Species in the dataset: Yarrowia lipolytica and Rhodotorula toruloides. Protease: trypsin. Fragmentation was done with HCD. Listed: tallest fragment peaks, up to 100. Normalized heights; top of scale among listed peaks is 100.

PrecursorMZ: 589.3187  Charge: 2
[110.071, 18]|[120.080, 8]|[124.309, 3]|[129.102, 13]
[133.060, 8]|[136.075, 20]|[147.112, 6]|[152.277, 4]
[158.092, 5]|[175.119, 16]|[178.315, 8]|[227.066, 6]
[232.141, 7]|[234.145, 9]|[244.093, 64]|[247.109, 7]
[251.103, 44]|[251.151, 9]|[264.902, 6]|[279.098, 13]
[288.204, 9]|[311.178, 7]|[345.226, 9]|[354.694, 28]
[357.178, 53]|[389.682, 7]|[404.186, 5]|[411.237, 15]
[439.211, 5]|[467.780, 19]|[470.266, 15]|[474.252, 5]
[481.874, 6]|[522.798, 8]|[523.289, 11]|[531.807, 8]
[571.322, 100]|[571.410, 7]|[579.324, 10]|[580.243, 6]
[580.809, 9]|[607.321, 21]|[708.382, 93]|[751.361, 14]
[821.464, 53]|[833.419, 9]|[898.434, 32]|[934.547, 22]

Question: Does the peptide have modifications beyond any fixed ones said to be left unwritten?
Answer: No, none.

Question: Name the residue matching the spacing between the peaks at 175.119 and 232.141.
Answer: The two peaks differ by 57.022; this matches glycine (G), residue mass 57.021.

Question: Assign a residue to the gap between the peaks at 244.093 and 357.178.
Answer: The spacing comes out at 113.085. That corresponds to leucine or isoleucine (L/I), residue mass 113.084.

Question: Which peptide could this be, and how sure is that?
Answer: DQIIHPEIGR, probability 99%

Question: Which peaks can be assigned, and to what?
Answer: 571.322 = y5 | 708.382 = y6 | 244.093 = b2 | 357.178 = b3 | 821.464 = y7 | 354.694 = y6++ | 934.547 = y8 | 607.321 = b5 | 467.780 = y8++ | 110.071 = Imm-H | 175.119 = y1 | 411.237 = y7++ | 470.266 = b4 | 523.289 = y9-NH3++ | 579.324 = a5 | 345.226 = y3 | 251.151 = int. IH | 580.809 = parent-NH3++ | 833.419 = b7 | 531.807 = y9++ | 522.798 = y9-H2O++ | 232.141 = y2 | 227.066 = b2-NH3 | 158.092 = y1-NH3

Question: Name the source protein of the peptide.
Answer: HbrB-like-domain containing protein (AAT19DRAFT_14571, A0A2T0A872, Rhodotorula toruloides), residues 310 to 319 (not unique: other genes encoding it, 2).